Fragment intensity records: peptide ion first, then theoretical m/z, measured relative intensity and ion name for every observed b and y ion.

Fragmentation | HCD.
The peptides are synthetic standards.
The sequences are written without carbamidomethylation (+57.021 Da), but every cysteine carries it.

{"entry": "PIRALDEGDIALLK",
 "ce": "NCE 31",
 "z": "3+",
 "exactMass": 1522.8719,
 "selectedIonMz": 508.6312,
 "peak_list": [[147.1128, 510, "y1"], [184.1263, 40, "b3 2+"], [211.1441, 60, "b2"], [219.6448, 80, "b4 2+"], [260.1969, 550, "y2"], [276.1868, 160, "b5 2+"], [279.2047, 60, "y5 2+"], [333.7003, 1000, "b6 2+"], [367.2452, 90, "b3"], [373.2809, 330, "y3"], [398.2216, 340, "b7 2+"], [426.7323, 110, "b8 2+"], [438.2823, 120, "b4"], [444.3181, 760, "y4"], [484.2458, 720, "b9 2+"], [540.7878, 210, "b10 2+"], [551.3664, 270, "b5"], [557.4021, 440, "y5"], [576.3064, 100, "b11 2+"], [632.8484, 10, "b12 2+"], [657.3748, 290, "y12 2+"], [666.3933, 850, "b6"], [672.4291, 260, "y6"], [713.9169, 540, "y13 2+"], [729.4505, 670, "y7"], [795.4359, 200, "b7"], [852.4574, 120, "b8"], [858.4931, 200, "y8"], [967.4843, 800, "b9"], [973.5201, 130, "y9"], [1080.5684, 50, "b10"], [1151.6055, 240, "b11"], [1264.6896, 60, "b12"]]}

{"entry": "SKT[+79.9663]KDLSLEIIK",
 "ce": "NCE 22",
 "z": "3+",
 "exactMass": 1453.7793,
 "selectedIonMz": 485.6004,
 "peak_list": [[147.1128, 390, "y1"], [216.1343, 360, "b2"], [260.1969, 140, "y2"], [308.2074, 100, "y5 2+"], [320.6387, 670, "b5 2+"], [351.7234, 150, "y6 2+"], [373.2809, 190, "y3"], [377.1808, 600, "b6 2+"], [408.2655, 190, "y7 2+"], [420.6968, 330, "b7 2+"], [477.2388, 260, "b8 2+"], [502.3235, 620, "y4"], [529.8264, 180, "y9 2+"], [541.7601, 250, "b9 2+"], [598.3021, 490, "b10 2+"], [615.4076, 530, "y5"], [620.3334, 130, "y10 2+"], [640.2702, 220, "b5"], [654.8442, 180, "b11 2+"], [702.4396, 1000, "y6"], [753.3542, 110, "b6"], [815.5237, 270, "y7"], [930.5506, 100, "y8"]]}

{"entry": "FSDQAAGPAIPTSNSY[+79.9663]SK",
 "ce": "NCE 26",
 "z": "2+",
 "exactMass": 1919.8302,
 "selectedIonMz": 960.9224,
 "peak_list": [[234.1448, 20, "y2"], [235.1077, 20, "b2"], [350.1347, 20, "b3"], [477.1745, 20, "y3"], [478.1932, 50, "b4"], [549.2303, 90, "b5"], [564.2065, 30, "y4"], [620.2675, 110, "b6"], [677.2889, 80, "b7"], [678.2495, 20, "y5"], [765.2815, 40, "y6"], [786.3587, 10, "y15 2+"], [845.3788, 90, "b9"], [866.3292, 20, "y7"], [958.4629, 280, "b10"], [963.3819, 1000, "y8"], [1076.4659, 90, "y9"], [1147.5031, 30, "y10"], [1244.5559, 230, "y11"], [1301.5773, 290, "y12"], [1372.6144, 170, "y13"], [1443.6516, 50, "y14"]]}

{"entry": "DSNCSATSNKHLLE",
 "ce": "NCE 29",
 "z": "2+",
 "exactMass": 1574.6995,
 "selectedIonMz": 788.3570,
 "peak_list": [[148.0604, 110, "y1"], [203.0663, 130, "b2"], [261.1445, 270, "y2"], [317.1092, 190, "b3"], [374.2286, 70, "y3"], [477.1398, 260, "b4"], [511.2875, 300, "y4"], [550.2908, 160, "y10 2+"], [564.1719, 70, "b5"], [601.7464, 920, "b11 2+"], [630.3061, 220, "y11 2+"], [635.2090, 50, "b6"], [639.3824, 110, "y5"], [658.2884, 1000, "b12 2+"], [687.3275, 260, "y12 2+"], [714.8304, 570, "b13 2+"], [730.8436, 240, "y13 2+"], [736.2567, 30, "b7"], [753.4254, 140, "y6"], [840.4574, 330, "y7"], [941.5051, 410, "y8"], [1012.5422, 270, "y9"], [1065.4265, 30, "b10"], [1099.5742, 400, "y10"], [1259.6049, 110, "y11"], [1315.5696, 60, "b12"]]}

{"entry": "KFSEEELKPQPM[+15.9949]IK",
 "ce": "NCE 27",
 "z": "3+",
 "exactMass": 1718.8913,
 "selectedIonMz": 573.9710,
 "peak_list": [[147.1128, 117, "y1"], [260.1969, 50, "y2"], [276.1707, 83, "b2"], [363.2027, 17, "b3"], [365.2018, 550, "y6 2+"], [429.2493, 83, "y7 2+"], [485.7914, 183, "y8 2+"], [492.2453, 50, "b4"], [504.2850, 417, "y4"], [550.3126, 50, "y9 2+"], [608.8140, 100, "b10 2+"], [614.8339, 117, "y10 2+"], [621.2878, 67, "b5"], [632.3436, 33, "y5"], [679.3552, 83, "y11 2+"], [722.8712, 849, "y12 2+"], [729.3964, 1000, "y6"], [730.8582, 67, "b12 2+"], [750.3304, 217, "b6"], [787.4001, 100, "b13 2+"], [796.4055, 933, "y13 2+"], [857.4913, 83, "y7"], [863.4146, 417, "b7"], [970.5754, 33, "y8"], [991.5095, 117, "b8"]]}

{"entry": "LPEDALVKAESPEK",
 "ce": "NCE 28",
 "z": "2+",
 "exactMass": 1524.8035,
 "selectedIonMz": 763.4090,
 "peak_list": [[147.1128, 60, "y1"], [211.1441, 70, "b2"], [276.1554, 10, "y2"], [340.1867, 40, "b3"], [373.2082, 120, "y3"], [455.2137, 80, "b4"], [460.2402, 160, "y4"], [526.2507, 130, "b5"], [536.3058, 30, "y10 2+"], [589.2828, 40, "y5"], [593.8193, 60, "y11 2+"], [639.3348, 80, "b6"], [658.3406, 90, "y12 2+"], [660.3199, 120, "y6"], [690.3563, 50, "b13 2+"], [706.8670, 1000, "y13 2+"], [738.4033, 90, "b7"], [788.4149, 210, "y7"], [866.4982, 30, "b8"], [887.4833, 180, "y8"], [937.5353, 20, "b9"], [1000.5673, 120, "y9"], [1066.5779, 90, "b10"], [1071.6045, 80, "y10"], [1153.6100, 70, "b11"], [1186.6313, 100, "y11"], [1315.6740, 120, "y12"], [1379.7053, 20, "b13"], [1412.7268, 30, "y13"]]}

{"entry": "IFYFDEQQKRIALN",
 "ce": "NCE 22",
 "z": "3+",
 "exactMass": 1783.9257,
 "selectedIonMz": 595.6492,
 "peak_list": [[133.0608, 20, "y1"], [261.1598, 240, "b2"], [424.2231, 20, "b3"], [550.3146, 20, "y9 2+"], [607.8280, 40, "y10 2+"], [681.3622, 150, "y11 2+"], [762.8939, 1000, "y12 2+"], [826.9434, 20, "b13 2+"], [836.4281, 250, "y13 2+"]]}

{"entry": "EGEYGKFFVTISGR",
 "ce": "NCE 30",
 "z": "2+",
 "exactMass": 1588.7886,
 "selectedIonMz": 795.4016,
 "peak_list": [[175.1190, 62, "y1"], [187.0713, 94, "b2"], [232.1404, 62, "y2"], [316.1139, 344, "b3"], [319.1725, 188, "y3"], [432.2565, 125, "y4"], [479.1772, 31, "b4"], [527.8058, 94, "y9 2+"], [533.3042, 438, "y5"], [536.1987, 62, "b5"], [556.3166, 94, "y10 2+"], [632.3726, 344, "y6"], [637.8482, 344, "y11 2+"], [664.2937, 62, "b6"], [702.3695, 62, "y12 2+"], [730.8802, 219, "y13 2+"], [779.4410, 688, "y7"], [811.3621, 125, "b7"], [926.5094, 1000, "y8"], [958.4305, 62, "b8"], [1054.6044, 188, "y9"], [1057.4989, 31, "b9"], [1111.6259, 438, "y10"], [1274.6892, 125, "y11"]]}

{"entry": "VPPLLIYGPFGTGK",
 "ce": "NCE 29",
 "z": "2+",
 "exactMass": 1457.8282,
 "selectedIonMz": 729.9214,
 "peak_list": [[147.1128, 30, "y1"], [197.1284, 160, "b2"], [204.1343, 20, "y2"], [294.1812, 40, "b3"], [362.2034, 10, "y4"], [407.2653, 40, "b4"], [520.3494, 70, "b5"], [606.3246, 40, "y6"], [631.8608, 60, "y12 2+"], [633.4334, 50, "b6"], [663.3461, 120, "y7"], [680.3872, 1000, "y13 2+"], [796.4968, 20, "b7"], [826.4094, 170, "y8"], [939.4935, 140, "y9"], [1052.5775, 110, "y10"], [1165.6616, 40, "y11"], [1262.7144, 460, "y12"]]}

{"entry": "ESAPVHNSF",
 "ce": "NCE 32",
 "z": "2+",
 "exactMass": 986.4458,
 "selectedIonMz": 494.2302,
 "peak_list": [[166.0863, 540, "y1"], [217.0819, 160, "b2"], [253.1183, 180, "y2"], [288.1190, 20, "b3"], [350.6743, 820, "y6 2+"], [367.1612, 110, "y3"], [386.1928, 70, "y7 2+"], [504.2201, 620, "y4"], [603.2885, 280, "y5"], [621.2991, 20, "b6"], [700.3413, 1000, "y6"], [735.3420, 20, "b7"], [771.3784, 260, "y7"], [822.3741, 40, "b8"], [858.4105, 80, "y8"]]}

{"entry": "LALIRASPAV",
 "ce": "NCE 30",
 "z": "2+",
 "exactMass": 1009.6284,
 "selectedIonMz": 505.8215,
 "peak_list": [[118.0863, 360, "y1"], [185.1284, 580, "b2"], [189.1234, 40, "y2"], [286.1761, 360, "y3"], [298.2125, 110, "b3"], [363.2371, 160, "b7 2+"], [373.2082, 30, "y4"], [411.7634, 130, "b8 2+"], [413.7609, 560, "y8 2+"], [447.2820, 40, "b9 2+"], [449.2794, 20, "y9 2+"], [567.3977, 40, "b5"], [600.3464, 190, "y6"], [638.4348, 50, "b6"], [713.4304, 360, "y7"], [725.4669, 660, "b7"], [826.5145, 1000, "y8"], [893.5567, 570, "b9"], [897.5516, 390, "y9"]]}

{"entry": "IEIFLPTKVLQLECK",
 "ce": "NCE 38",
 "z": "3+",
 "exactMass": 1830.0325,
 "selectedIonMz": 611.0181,
 "peak_list": [[147.1128, 80, "y1"], [243.1339, 1000, "b2"], [307.1435, 410, "y2"], [356.2180, 110, "b3"], [436.1860, 90, "y3"], [503.2864, 30, "b4"], [509.2917, 70, "y8 2+"], [549.2701, 130, "y4"], [559.8156, 60, "y9 2+"], [608.3419, 290, "y10 2+"], [664.8840, 70, "y11 2+"], [677.3287, 110, "y5"], [790.4128, 220, "y6"], [794.9602, 10, "y13 2+"], [889.4811, 160, "y7"], [1017.5761, 80, "y8"], [1118.6238, 70, "y9"], [1215.6765, 200, "y10"], [1328.7606, 20, "y11"]]}

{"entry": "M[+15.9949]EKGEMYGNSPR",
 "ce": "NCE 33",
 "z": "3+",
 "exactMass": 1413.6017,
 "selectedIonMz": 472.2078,
 "peak_list": [[175.1190, 110, "y1"], [272.1717, 150, "y2"], [277.0853, 50, "b2"], [296.1258, 30, "b5 2+"], [347.1694, 40, "y6 2+"], [359.2037, 190, "y3"], [405.1802, 30, "b3"], [462.2017, 20, "b4"], [473.2467, 380, "y4"], [530.2681, 1000, "y5"], [591.2443, 180, "b5"], [693.3315, 280, "y6"], [722.2848, 180, "b6"], [824.3719, 20, "y7"]]}